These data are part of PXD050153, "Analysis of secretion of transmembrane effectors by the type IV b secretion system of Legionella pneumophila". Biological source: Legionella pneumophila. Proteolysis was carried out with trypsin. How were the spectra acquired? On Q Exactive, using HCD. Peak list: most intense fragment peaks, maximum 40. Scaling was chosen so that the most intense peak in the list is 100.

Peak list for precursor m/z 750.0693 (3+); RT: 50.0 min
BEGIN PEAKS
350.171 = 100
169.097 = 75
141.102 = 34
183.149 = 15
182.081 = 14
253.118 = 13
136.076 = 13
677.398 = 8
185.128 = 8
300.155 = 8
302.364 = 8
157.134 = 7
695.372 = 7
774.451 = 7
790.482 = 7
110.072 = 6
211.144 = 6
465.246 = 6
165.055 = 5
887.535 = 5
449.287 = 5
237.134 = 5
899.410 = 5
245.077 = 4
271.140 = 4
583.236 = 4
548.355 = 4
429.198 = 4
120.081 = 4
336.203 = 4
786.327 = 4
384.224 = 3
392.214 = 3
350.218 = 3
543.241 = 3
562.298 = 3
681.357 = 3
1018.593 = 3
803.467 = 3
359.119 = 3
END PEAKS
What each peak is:
  182.08 y1
  253.12 y2
  350.17 y3
  185.13 b2
  300.16 b3
  429.20 b4
  543.24 b5
  786.33 b8
  899.41 b9
  681.36 b13^2
  583.24 b6-NH3
  157.13 a2
  141.10 internal-PA-CO
  169.10 internal-PA
  183.15 internal-PI-CO
  211.14 internal-PI
  237.13 internal-VH
  245.08 internal-DE
  336.20 internal-VHV
  350.22 internal-LVH
  359.12 internal-DEN
  449.29 internal-LVHV
  465.25 internal-HVVE
  110.07 immonium H
  136.08 immonium Y
Leading candidate: IADENGADLILVHVVEPIPAY
Chance of being right: 99%
Competing matches: none close
Elemental formula: C103H162N24O32 | Explained intensity: 82% | Cleavages seen: 10 of 20 | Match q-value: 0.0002 | Neutral mass: 2247.186 Da | Peptide ends: one end was not made by the enzyme | Residues whose order the peaks leave open: I1-A2, G6-D8, I10-H13, V14-I18